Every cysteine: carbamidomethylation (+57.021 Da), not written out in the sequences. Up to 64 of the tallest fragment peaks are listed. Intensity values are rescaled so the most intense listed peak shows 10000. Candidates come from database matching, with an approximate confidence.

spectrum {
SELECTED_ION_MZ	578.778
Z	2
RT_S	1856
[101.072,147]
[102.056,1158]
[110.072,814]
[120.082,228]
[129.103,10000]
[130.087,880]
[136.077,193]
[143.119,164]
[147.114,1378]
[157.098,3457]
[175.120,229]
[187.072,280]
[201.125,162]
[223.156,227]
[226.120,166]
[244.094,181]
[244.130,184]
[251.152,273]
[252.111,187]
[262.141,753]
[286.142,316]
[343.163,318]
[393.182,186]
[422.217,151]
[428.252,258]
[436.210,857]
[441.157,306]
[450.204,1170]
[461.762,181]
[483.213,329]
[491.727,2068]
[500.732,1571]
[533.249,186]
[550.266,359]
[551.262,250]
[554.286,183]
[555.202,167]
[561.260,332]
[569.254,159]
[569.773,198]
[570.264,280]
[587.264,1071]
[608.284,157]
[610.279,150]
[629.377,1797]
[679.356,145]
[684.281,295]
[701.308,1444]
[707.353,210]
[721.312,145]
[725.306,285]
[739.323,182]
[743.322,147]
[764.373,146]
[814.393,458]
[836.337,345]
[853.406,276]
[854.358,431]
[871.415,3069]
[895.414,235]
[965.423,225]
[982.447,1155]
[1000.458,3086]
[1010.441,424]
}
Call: GVQ[Deamidated]GLNHGMDK (99%)
Explained intensity: 81%
Bonds covered: 10 of 10
Protein match: Suprabasin (SBSN, Q6UWP8)
Species: Homo sapiens
Observed mass: 1155.541 Da
Assigned peaks: 147.11 is y1, 262.14 is y2, 393.18 is y3, 450.20 is y4, 587.26 is y5, 701.31 is y6, 814.39 is y7, 871.42 is y8, 436.21 is y8²⁺, 1000.46 is y9, 500.73 is y9²⁺, 550.27 is y10²⁺, 157.10 is b2, 286.14 is b3, 343.16 is b4, 707.35 is b7, 764.37 is b8, 895.41 is b9, 1010.44 is b10, 130.09 is y1-NH3, 244.13 is y2-H2O, 569.25 is y5-H2O, 684.28 is y6-NH3, 853.41 is y8-H2O, 982.45 is y9-H2O, 491.73 is y9-H2O²⁺, 129.10 is a2, 679.36 is a7, 569.77 is p-H2O²⁺, 570.26 is p-NH3²⁺, 187.07 is Q[Deamidated]G internal, 252.11 is NH internal, 422.22 is GLNH internal, 441.16 is HGMD internal, 110.07 is Imm-H

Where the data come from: Sample organism: Homo sapiens. The sample: material: saliva; clinical group: healthy; fraction: 8. Cleaved with trypsin. Method used for fragmentation: HCD.